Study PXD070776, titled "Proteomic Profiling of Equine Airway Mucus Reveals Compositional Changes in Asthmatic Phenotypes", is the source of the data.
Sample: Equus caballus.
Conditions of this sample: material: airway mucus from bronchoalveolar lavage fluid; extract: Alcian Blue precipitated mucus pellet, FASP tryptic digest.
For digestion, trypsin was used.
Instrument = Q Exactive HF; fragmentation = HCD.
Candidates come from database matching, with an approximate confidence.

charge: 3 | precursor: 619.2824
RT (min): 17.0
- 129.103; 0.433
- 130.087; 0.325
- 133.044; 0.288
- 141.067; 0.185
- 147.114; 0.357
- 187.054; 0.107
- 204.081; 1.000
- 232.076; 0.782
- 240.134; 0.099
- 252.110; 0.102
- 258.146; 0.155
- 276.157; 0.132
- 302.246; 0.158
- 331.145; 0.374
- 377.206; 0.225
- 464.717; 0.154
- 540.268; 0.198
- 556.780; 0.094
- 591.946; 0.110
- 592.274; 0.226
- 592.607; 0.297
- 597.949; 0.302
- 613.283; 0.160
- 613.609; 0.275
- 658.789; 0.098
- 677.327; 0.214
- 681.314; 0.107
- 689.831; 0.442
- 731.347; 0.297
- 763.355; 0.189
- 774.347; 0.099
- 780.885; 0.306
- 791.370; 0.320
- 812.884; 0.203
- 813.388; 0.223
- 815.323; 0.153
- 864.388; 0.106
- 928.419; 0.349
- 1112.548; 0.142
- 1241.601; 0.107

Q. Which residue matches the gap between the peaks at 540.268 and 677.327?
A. They sit 137.059 apart, and that matches histidine (H) (residue mass 137.059).

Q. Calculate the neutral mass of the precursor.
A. Neutral mass: 1854.825 Da; formula: (m/z − 1.00728) × 3.

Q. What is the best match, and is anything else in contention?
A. C[Carbamidomethyl]AVM[Oxidation]HEALHNHYTEK
Estimated confidence: secure, 99%

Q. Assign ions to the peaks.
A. 129.103 y1-H2O+, 130.087 y1-NH3+, 133.044 a1+, 147.114 y1+, 204.081 a2+, 232.076 b2+, 252.110 internal HN, 258.146 y2-H2O+, 276.157 y2+, 331.145 b3+, 377.206 y3+, 464.717 y7++, 540.268 y4+, 556.780 y9++, 597.949 precursor-CH4SO+++, 613.283 precursor-H2O+++, 613.609 precursor-NH3+++, 658.789 b11++, 677.327 y5+, 681.314 y11-NH3++, 689.831 y11++, 731.347 y12-CH4SO++, 763.355 y12++, 774.347 y6-NH3+, 780.885 y13-CH4SO++, 791.370 y6+, 812.884 y13++, 813.388 y13++ M+1, 815.323 b7+, 928.419 b8+, 1112.548 y9+, 1241.601 y10+

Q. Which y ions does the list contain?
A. y1, y2, y3, y4, y5, y6, y7, y9, y10, y11, y12 and y13.